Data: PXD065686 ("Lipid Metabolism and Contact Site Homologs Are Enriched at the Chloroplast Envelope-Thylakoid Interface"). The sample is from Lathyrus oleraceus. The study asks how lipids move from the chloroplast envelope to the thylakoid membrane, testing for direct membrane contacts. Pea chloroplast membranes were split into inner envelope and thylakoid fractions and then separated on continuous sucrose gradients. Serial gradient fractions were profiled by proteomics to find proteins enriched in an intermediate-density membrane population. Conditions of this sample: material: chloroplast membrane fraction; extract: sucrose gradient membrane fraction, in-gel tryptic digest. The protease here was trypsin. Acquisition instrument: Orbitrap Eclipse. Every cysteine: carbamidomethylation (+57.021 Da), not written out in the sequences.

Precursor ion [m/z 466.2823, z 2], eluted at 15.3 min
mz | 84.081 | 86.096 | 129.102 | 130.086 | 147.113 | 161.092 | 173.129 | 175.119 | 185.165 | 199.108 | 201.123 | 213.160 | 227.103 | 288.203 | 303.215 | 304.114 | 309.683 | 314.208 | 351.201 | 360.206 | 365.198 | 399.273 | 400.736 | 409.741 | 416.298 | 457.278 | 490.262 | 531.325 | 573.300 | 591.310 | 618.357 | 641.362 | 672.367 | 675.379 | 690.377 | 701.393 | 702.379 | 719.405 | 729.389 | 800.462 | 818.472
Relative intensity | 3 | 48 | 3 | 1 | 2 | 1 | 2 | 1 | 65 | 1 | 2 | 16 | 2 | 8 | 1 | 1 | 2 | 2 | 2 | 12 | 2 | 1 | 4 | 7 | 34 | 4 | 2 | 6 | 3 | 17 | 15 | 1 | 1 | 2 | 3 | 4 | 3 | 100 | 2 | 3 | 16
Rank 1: IVTSDLRK - 0.99
Molecular formula: C40H74N12O13 | Theoretical neutral mass: 930.5498 Da | Neutral mass: 930.550 Da | Order not fixed by the main ion series: none
Marked peaks: 84.081 is imm(K-NH3); 86.096 is imm(L/I); 129.102 is y1-H2O; 130.086 is y1-NH3; 147.113 is y1; 173.129 is int(VT-CO); 185.165 is a2; 201.123 is int(VT); 213.160 is b2; 303.215 is y2; 304.114 is int(TSD); 309.683 is y5 2+; 314.208 is b3; 351.201 is y6-H2O 2+; 360.206 is y6 2+; 399.273 is y3-NH3; 400.736 is y7-H2O 2+; 409.741 is y7 2+; 416.298 is y3; 457.278 is precursor-H2O 2+; 531.325 is y4; 618.357 is y5; 701.393 is y6-H2O; 702.379 is y6-NH3; 719.405 is y6; 800.462 is y7-H2O; 818.472 is y7